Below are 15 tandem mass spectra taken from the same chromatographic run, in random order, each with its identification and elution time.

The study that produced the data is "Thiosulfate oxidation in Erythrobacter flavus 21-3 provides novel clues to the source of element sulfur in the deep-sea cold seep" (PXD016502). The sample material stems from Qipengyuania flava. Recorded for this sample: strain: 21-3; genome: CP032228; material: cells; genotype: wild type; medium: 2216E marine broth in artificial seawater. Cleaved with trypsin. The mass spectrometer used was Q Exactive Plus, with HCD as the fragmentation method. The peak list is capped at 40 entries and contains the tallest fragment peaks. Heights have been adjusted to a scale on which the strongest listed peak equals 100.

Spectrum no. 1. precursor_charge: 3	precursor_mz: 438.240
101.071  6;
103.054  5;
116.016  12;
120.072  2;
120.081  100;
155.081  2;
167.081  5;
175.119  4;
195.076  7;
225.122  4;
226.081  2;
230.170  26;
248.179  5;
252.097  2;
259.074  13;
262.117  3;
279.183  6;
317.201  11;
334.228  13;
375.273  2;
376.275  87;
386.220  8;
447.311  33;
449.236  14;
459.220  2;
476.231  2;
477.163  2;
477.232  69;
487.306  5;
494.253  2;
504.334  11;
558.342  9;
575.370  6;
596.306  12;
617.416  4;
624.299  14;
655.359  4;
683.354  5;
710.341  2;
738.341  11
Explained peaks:
101.071 immonium Q
120.081 immonium F
230.170 tag ion
262.117 FN internal
317.201 b(1)
376.275 y(1)
447.311 y(2)
449.236 a(2)
459.220 b(2)-H2O
477.232 b(2)
558.342 y(3)-NH3
575.370 y(3)
596.306 a(3)
624.299 b(3)
738.341 b(4)
Peptide: (+229.16)-SC(+57.02)FNQAK(+229.16), 99%
Elution time: 12.1 minutes

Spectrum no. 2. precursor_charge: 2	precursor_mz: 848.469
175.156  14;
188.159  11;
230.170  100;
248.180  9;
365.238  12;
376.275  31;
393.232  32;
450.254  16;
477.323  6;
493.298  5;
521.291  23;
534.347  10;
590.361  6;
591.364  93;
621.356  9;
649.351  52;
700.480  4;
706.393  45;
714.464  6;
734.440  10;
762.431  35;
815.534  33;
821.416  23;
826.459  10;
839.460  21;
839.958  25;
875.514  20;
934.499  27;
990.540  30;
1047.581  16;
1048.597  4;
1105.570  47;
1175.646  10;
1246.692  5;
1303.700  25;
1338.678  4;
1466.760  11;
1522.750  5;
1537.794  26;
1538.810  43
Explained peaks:
230.170 tag ion
365.238 a(1)
376.275 y(1)
393.232 b(1)
450.254 b(2)
477.323 y(2)
493.298 a(3)
521.291 b(3)
534.347 y(3)
591.364 y(4)
621.356 a(4)
649.351 b(4)
706.393 y(5)
734.440 a(5)
762.431 b(5)
821.416 y(6)
839.460 p-H2O++
839.958 p-NH3++
875.514 b(6)
934.499 y(7)
990.540 b(7)
1047.581 y(8)
1105.570 b(8)
1175.646 y(9)
1246.692 y(10)
1303.700 y(11)
Peptide: (+229.16)-YGAQIIDDGGTK(+229.16), 99%
Elution time: 18.6 minutes

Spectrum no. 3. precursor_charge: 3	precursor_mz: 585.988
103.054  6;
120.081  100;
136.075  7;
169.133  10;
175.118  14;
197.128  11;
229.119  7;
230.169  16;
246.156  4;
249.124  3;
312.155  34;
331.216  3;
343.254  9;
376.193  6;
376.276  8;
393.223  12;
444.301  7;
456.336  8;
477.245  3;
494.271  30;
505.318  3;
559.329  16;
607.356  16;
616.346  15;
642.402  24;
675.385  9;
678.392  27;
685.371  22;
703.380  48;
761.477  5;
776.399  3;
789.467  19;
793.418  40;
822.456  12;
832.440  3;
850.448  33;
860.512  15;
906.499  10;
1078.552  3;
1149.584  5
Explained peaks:
120.081 immonium F
175.118 y(1)
229.119 LD internal
230.169 tag ion
246.156 y(2)
249.124 TF internal
331.216 b(1)
376.193 y(3)-NH3
393.223 y(3)
444.301 b(2)
477.245 y(4)-NH3
494.271 y(4)
559.329 b(3)
607.356 y(5)
616.346 b(4)
675.385 a(5)
678.392 y(6)
685.371 b(5)-H2O
703.380 b(5)
776.399 y(7)-NH3
793.418 y(7)
822.456 a(6)
832.440 b(6)-H2O
850.448 b(6)
906.499 y(8)
1078.552 b(8)
1149.584 b(9)
Peptide: (+229.16)-TLDGSFLDAITFAR, 99%
Elution time: 31.6 minutes

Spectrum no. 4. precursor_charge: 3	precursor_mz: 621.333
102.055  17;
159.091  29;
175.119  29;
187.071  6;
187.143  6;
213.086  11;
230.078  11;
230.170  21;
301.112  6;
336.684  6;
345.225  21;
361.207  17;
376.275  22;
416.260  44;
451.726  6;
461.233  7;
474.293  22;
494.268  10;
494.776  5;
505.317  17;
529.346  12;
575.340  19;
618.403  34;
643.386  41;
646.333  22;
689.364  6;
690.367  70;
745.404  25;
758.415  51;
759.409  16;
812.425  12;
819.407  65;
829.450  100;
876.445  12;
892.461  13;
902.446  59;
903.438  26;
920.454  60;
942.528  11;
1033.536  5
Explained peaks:
102.055 immonium E
175.119 y(1)
187.071 AD internal
230.078 DN internal
230.170 tag ion
301.112 ADN internal
345.225 y(3)
361.207 b(1)
416.260 y(4)
474.293 b(2)
529.346 y(5)
575.340 b(3)
643.386 y(6)
690.367 b(4)
758.415 y(7)
812.425 y(8)-NH3
819.407 b(5)
829.450 y(8)
892.461 a(6)
902.446 b(6)-H2O
920.454 b(6)
942.528 y(9)
1033.536 b(7)
Peptide: (+229.16)-MLTDETIADNIAGIR, 99%
Elution time: 28.1 minutes

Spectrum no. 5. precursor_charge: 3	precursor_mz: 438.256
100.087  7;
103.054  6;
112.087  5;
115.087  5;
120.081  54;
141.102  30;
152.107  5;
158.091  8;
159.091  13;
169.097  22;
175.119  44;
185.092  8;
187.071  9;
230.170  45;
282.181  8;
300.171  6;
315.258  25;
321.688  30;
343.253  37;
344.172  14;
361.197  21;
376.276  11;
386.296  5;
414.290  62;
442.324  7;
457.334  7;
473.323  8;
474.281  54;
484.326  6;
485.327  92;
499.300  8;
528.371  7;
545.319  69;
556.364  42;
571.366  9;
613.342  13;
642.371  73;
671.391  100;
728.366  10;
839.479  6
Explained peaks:
112.087 immonium R-NH3
141.102 PA-CO internal
158.091 y(1)-NH3
159.091 immonium W
169.097 PA internal
175.119 y(1)
187.071 AD internal
230.170 tag ion
282.181 PAL internal
300.171 LW internal
315.258 a(1)
321.688 y(5)++
343.253 b(1)
344.172 y(2)-NH3
361.197 y(2)
386.296 a(2)
414.290 b(2)
457.334 a(3)
474.281 y(3)
485.327 b(3)
528.371 a(4)
545.319 y(4)
556.364 b(4)
642.371 y(5)
671.391 b(5)
839.479 b(7)
Peptide: (+229.16)-IAAADPALWR, 99%
Elution time: 24.3 minutes

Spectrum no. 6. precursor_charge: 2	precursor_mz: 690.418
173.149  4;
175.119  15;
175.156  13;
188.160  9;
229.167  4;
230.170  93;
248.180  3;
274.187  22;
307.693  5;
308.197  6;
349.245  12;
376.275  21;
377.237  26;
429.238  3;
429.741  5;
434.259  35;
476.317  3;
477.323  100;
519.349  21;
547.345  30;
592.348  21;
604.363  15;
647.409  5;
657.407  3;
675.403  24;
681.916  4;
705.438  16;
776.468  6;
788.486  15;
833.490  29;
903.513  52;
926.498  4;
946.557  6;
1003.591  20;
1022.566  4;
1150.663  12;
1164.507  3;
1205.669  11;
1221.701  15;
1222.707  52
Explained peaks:
230.170 tag ion
349.245 a(1)
376.275 y(1)
377.237 b(1)
434.259 b(2)
477.323 y(2)
519.349 a(3)
547.345 b(3)
592.348 y(3)
604.363 b(4)
647.409 a(5)
675.403 b(5)
705.438 y(4)
776.468 y(5)
788.486 b(6)
833.490 y(6)
903.513 b(7)
1003.591 y(8)
Peptide: (+229.16)-FGIGAIDTK(+229.16), 99%
Elution time: 23.7 minutes

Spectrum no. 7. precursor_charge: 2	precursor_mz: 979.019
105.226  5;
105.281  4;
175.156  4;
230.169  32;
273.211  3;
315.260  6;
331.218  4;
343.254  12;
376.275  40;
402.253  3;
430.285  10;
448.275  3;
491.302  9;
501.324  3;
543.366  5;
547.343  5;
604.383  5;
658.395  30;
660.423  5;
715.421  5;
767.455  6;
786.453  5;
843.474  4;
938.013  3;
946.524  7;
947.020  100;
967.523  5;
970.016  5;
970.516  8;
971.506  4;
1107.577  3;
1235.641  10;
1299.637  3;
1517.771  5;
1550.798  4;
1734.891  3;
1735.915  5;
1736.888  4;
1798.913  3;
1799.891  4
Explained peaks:
230.169 tag ion
315.260 a(1)
343.254 b(1)
376.275 y(1)
430.285 b(2)
491.302 y(2)
543.366 b(3)
604.383 y(3)
658.395 b(4)
715.421 b(5)
767.455 y(4)
786.453 b(6)
843.474 b(7)
947.020 p-CH4SO++
967.523 y(6)
970.016 p-H2O++
970.516 p-NH3++
1107.577 y(8)-CH4SO
1235.641 y(10)-CH4SO
1299.637 y(10)
1517.771 b(13)-CH4SO
Peptide: (+229.16)-LSLDGAGM(+15.99)AEYLDK(+229.16), 99%
Elution time: 24.1 minutes

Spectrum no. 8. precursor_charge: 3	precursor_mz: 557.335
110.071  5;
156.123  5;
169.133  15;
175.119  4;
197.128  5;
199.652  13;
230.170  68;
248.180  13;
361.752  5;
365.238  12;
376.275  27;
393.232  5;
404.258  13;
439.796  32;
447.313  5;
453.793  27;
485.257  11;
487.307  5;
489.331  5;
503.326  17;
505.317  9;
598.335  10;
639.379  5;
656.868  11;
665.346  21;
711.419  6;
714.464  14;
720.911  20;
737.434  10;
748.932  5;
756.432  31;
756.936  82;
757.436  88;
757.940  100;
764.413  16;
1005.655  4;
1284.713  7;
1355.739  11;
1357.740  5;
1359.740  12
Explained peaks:
230.170 tag ion
365.238 a(1)
376.275 y(1)
393.232 b(1)
404.258 b(3)++
453.793 b(4)++
487.307 y(2)-H2O
503.326 b(5)++
505.317 y(2)
639.379 y(7)++
665.346 y(3)
764.413 y(4)
1005.655 b(5)
Peptide: (+229.16)-YK(+229.16)GVVC(+57.02)EK(+229.16), 99%
Elution time: 14.1 minutes

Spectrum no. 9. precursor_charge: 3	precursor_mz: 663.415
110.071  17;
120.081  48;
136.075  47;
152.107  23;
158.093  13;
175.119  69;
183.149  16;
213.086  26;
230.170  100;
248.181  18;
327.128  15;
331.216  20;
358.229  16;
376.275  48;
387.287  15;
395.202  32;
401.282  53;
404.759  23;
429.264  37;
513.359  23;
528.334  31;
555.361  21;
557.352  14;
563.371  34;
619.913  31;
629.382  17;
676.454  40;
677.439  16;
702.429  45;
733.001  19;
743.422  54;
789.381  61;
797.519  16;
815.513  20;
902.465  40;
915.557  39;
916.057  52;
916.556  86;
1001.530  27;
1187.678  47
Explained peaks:
136.075 immonium Y
158.093 y(1)-NH3
175.119 y(1)
230.170 tag ion
331.216 b(1)
395.202 y(3)
401.282 b(3)++
563.371 b(7)++
619.913 b(8)++
676.454 b(9)++
733.001 b(10)++
797.519 b(11)++
1187.678 y(11)
Peptide: (+229.16)-TLK(+229.16)PGGILLLEGYR, 99%
Elution time: 27.1 minutes

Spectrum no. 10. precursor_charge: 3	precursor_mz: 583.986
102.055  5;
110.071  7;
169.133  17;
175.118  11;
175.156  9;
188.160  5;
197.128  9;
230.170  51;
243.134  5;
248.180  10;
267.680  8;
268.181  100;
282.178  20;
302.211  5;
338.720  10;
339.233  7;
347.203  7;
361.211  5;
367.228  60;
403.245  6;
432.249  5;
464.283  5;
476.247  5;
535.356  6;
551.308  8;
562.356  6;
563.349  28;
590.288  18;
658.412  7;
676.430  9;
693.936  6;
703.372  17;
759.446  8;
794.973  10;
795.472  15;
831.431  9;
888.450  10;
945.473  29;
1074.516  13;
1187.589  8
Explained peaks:
102.055 immonium E
110.071 immonium H
169.133 PV-CO internal
175.118 y(1)
197.128 PV internal
230.170 tag ion
243.134 LE internal
282.178 b(3)++
338.720 b(4)++
339.233 a(1)
347.203 y(3)
367.228 b(1)
403.245 b(5)++
464.283 b(2)
476.247 y(4)
535.356 a(3)
563.349 b(3)
590.288 y(5)
676.430 b(4)
703.372 y(6)
831.431 y(8)
888.450 y(9)
945.473 y(10)
1074.516 y(11)
1187.589 y(12)
Peptide: (+229.16)-HPVLEGGGALNEATR, 99%
Elution time: 13.8 minutes

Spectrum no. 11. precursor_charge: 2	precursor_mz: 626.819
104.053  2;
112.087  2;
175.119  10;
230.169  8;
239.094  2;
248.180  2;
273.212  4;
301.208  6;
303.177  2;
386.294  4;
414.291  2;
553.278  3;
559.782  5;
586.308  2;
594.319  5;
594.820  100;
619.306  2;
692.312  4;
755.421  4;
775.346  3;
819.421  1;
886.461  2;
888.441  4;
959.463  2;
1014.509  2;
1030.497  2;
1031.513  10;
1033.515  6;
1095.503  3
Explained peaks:
104.053 immonium M
112.087 immonium R-NH3
175.119 y(1)
230.169 tag ion
273.212 a(1)
301.208 b(1)
303.177 y(2)
386.294 a(2)
414.291 b(2)
594.820 p-CH4SO++
692.312 y(6)
755.421 b(6)-CH4SO
775.346 y(7)-CH4SO
819.421 b(6)
886.461 b(7)-CH4SO
Peptide: (+229.16)-ALM(+15.99)GSNMQR, 99%
Elution time: 9.5 minutes

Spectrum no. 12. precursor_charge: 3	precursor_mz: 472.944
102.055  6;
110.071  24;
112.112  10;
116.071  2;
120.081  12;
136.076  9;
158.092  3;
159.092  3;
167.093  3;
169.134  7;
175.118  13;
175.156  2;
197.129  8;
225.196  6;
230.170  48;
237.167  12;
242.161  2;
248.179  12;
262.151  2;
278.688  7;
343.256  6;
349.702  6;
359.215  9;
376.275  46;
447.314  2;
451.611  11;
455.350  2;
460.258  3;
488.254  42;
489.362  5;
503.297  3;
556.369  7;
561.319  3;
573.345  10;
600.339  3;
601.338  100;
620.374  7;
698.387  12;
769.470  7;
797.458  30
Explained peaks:
102.055 immonium E
169.134 PV-CO internal
197.129 PV internal
230.170 tag ion
237.167 y(2)++
359.215 b(1)
376.275 y(1)
451.611 p-CH4SO+++
460.258 a(2)
488.254 b(2)
573.345 a(3)
601.338 b(3)
698.387 b(4)
797.458 b(5)
Peptide: (+229.16)-EELPVM(+15.99)PK(+229.16), 99%
Elution time: 16.7 minutes

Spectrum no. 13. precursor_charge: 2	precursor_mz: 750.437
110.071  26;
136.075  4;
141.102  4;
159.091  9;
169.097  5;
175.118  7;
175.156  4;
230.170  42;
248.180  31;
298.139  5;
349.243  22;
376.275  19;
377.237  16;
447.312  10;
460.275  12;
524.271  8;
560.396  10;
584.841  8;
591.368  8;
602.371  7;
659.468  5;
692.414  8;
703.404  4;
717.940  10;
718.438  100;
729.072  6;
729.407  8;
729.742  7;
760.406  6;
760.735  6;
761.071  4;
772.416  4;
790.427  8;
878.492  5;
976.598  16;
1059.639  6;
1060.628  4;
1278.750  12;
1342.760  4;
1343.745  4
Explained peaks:
136.075 immonium Y
230.170 tag ion
349.243 a(1)
376.275 y(1)
377.237 b(1)
447.312 y(2)
460.275 b(2)-CH4SO
524.271 b(2)
560.396 y(3)
659.468 y(4)
718.438 p-CH4SO++
976.598 y(7)
1059.639 y(8)-CH4SO
Peptide: (+229.16)-FM(+15.99)PGYVLAK(+229.16), 99%
Elution time: 24.0 minutes

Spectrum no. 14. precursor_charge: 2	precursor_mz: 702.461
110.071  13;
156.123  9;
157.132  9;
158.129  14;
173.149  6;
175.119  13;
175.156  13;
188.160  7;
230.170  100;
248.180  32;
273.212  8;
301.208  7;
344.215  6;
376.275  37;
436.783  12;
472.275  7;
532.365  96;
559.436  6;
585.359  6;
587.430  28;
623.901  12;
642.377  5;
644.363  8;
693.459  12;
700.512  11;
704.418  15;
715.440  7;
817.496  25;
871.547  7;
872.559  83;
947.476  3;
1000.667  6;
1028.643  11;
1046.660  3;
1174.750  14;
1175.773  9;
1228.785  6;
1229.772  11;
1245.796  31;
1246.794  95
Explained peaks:
230.170 tag ion
376.275 y(1)
436.783 b(4)++
532.365 y(3)
559.436 a(1)
587.430 b(1)
693.459 p-H2O++
700.512 b(2)
704.418 y(5)
817.496 y(6)
872.559 b(4)
1028.643 b(6)
Peptide: (+229.16)-K(+229.16)LGDGVK(+229.16), 95%
Elution time: 13.2 minutes

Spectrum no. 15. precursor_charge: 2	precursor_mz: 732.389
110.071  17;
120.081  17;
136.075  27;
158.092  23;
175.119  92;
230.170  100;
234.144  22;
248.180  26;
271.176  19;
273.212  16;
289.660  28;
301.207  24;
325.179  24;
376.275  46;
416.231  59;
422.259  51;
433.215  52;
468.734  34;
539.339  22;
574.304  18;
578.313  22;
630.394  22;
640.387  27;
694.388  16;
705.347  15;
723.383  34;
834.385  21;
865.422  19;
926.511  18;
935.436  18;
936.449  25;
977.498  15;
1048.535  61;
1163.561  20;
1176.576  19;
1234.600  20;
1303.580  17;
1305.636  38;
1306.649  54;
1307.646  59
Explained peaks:
158.092 y(1)-NH3
175.119 y(1)
230.170 tag ion
271.176 y(2)-NH3
273.212 a(1)
301.207 b(1)
416.231 b(2)
574.304 b(4)
630.394 y(6)
705.347 b(5)
723.383 p-H2O++
834.385 b(6)
935.436 b(7)
977.498 y(9)
1163.561 y(11)
1176.576 b(10)
Peptide: (+229.16)-ADASMETLGALR, 99%
Elution time: 20.9 minutes